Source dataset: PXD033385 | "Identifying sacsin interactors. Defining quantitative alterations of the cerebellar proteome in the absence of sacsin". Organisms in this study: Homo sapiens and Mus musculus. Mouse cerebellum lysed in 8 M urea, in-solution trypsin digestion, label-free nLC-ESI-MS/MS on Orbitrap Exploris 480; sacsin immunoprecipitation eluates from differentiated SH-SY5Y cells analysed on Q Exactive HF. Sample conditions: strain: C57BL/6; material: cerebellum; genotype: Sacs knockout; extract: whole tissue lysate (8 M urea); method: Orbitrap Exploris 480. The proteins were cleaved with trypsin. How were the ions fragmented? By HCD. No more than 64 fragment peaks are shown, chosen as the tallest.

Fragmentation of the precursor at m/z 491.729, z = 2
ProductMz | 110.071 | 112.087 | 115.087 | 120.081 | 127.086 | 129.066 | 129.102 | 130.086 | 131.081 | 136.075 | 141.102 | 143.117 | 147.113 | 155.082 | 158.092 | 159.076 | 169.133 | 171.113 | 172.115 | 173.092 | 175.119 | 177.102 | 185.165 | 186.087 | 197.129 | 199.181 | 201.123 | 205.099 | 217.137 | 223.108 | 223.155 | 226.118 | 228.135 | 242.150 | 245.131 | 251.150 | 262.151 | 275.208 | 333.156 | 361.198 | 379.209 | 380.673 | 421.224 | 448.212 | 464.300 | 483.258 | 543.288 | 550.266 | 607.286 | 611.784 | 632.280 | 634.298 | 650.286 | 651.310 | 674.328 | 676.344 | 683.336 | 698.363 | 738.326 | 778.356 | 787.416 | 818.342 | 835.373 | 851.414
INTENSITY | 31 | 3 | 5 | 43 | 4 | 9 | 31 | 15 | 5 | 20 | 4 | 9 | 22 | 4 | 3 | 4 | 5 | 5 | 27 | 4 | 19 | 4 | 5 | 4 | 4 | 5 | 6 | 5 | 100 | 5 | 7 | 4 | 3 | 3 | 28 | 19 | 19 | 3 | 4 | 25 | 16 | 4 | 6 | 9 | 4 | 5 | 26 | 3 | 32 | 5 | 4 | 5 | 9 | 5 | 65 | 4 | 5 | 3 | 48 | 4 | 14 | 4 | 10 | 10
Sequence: MLMGEVM[+15.9949]R (99%)
Monoisotopic mass: 981.4446 Da
Bonds covered: 6 of 7
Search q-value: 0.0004
Annotation: 112.087 imm. R-17, 158.092 y1-17, 175.119 y1, 217.137 a2, 245.131 b2, 421.224 y3, 543.288 y5-64, 550.266 y4, 607.286 y5, 674.328 y6-64, 738.326 y6, 787.416 y7-64, 851.414 y7